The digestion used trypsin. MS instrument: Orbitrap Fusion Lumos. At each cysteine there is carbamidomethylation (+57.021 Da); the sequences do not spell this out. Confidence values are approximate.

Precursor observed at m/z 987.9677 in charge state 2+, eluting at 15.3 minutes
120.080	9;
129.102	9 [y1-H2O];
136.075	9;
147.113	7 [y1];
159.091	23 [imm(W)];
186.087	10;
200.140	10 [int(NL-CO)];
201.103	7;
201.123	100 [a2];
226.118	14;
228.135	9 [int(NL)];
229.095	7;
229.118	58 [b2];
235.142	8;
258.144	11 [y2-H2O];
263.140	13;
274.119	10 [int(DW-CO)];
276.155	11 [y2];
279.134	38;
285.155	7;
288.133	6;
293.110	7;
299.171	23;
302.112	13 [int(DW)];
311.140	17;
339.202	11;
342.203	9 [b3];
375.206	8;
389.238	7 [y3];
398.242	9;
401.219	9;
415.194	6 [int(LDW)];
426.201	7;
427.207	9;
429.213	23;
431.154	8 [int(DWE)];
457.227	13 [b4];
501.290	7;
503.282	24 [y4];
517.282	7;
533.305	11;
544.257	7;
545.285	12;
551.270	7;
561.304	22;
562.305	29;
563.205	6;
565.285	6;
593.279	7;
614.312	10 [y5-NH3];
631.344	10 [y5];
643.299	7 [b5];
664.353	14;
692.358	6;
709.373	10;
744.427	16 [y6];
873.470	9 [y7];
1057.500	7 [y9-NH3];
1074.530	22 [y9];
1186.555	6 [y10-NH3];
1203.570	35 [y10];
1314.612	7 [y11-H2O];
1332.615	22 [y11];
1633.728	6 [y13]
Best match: DILDWEESNELQNLEK (prob. 0.99)
Modifications: none
Mass error: -0.5 ppm
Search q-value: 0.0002